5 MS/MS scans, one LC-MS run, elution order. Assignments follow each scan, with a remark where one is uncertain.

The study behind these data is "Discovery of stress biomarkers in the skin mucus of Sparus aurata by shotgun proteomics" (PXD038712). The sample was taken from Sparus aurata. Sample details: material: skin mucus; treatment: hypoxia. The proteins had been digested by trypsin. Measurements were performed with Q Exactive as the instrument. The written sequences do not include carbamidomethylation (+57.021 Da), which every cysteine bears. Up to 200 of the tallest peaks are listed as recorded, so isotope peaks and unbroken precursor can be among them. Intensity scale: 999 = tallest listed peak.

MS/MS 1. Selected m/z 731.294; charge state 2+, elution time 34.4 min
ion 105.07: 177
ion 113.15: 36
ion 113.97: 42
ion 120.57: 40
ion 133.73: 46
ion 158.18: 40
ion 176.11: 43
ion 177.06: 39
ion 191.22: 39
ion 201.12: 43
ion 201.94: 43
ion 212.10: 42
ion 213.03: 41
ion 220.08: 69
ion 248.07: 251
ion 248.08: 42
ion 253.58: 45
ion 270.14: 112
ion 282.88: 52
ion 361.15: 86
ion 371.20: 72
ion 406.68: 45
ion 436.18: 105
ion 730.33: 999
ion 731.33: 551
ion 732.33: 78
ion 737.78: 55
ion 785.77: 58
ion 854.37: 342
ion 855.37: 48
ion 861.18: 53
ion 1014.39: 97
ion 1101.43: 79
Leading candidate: SCLSCPASYCEK - 90%
Modified residues: only the fixed ones; Molecular formula: C58H92N16O22S3; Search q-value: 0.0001
What each peak is: 201.12 = internal-LS | 220.08 = a2 | 248.07 = b2 | 361.15 = b3 | 436.18 = y3 | 854.37 = y7 | 855.37 = y7 iso1 | 1014.39 = y8 | 1101.43 = y9

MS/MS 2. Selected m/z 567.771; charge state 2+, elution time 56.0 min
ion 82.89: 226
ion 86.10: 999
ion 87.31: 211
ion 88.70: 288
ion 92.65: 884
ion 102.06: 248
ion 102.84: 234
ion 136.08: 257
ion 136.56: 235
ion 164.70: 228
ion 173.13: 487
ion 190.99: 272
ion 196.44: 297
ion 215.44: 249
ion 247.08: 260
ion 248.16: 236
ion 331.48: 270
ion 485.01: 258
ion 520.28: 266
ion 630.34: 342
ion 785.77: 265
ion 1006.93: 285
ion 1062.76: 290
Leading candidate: EM[Oxidation]IDGPLDTK - 60%
What each peak is: 86.10 = imm(L/I) | 102.06 = a1 | 248.16 = y2 | 630.34 = y6

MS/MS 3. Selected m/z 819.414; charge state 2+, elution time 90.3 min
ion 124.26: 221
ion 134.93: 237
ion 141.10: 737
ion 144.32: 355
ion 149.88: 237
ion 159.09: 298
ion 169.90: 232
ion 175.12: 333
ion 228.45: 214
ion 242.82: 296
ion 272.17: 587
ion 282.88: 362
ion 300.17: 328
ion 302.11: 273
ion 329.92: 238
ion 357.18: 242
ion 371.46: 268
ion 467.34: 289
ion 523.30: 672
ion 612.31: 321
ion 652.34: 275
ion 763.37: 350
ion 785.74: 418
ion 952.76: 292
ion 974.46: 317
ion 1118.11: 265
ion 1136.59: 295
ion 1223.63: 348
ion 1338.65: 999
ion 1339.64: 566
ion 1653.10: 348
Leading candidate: IWDSEELLEGYKR - 99%
Modified residues: none; Molecular formula: C74H112N18O24; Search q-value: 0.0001
What each peak is: 159.09 = imm(W) | 175.12 = y1 | 272.17 = a2 | 300.17 = b2 | 302.11 = internal-WD | 523.30 = y4 | 612.31 = y10^2 | 652.34 = y5 | 1136.59 = y9 | 1223.63 = y10 | 1338.65 = y11

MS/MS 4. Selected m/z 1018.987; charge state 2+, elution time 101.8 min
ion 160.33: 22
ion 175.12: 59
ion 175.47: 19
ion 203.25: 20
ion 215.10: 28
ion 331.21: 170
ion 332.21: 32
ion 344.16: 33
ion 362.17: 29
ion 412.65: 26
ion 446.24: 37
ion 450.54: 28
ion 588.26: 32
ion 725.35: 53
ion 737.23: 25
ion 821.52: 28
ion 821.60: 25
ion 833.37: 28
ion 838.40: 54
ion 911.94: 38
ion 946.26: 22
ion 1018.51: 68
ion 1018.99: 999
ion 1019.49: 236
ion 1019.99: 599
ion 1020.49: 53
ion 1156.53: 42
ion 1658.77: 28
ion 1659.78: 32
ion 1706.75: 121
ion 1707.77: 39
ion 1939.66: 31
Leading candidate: [Acetyl]-ATFPEYIAQNEERDGVR - 90%
Modified residues: acetylation on the N-terminus; Molecular formula: C88H133N25O31; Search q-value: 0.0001
What each peak is: 175.12 = y1 | 215.10 = b2 | 331.21 = y3 | 332.21 = y3 iso1 | 344.16 = b3-18 | 362.17 = b3 | 446.24 = y4 | 588.26 = b5 | 725.35 = y12^2 | 838.40 = y14^2 | 911.94 = y15^2 | 1018.99 = prec^2 | 1019.49 = prec^2 iso1 | 1156.53 = y10-17 | 1658.77 = y14-17 | 1659.78 = y14-17 iso1 | 1706.75 = b14 | 1707.77 = b14 iso1

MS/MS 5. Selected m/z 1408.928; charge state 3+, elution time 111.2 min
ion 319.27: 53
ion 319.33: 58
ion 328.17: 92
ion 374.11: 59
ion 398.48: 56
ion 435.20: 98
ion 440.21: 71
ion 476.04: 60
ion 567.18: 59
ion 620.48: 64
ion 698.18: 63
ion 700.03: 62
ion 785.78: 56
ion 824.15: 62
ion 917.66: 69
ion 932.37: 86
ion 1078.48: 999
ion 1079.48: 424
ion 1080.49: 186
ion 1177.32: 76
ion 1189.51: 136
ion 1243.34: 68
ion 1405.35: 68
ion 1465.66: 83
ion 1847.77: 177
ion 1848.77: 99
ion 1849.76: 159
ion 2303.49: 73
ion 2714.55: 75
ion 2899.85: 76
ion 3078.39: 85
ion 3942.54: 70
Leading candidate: [Gln->pyro-Glu]-QGALSCSGGTKPSSPSCMAPMVYFDCSTAQPGTTGTECQK - 60%
What each peak is: 328.17 = internal-PMV | 435.20 = y3 | 440.21 = b5 | 1078.48 = y10 | 1079.48 = y10 iso1 | 1080.49 = y10 iso2 | 1189.51 = y21^2 | 1465.66 = y14 | 1847.77 = b19 | 1848.77 = b19 iso1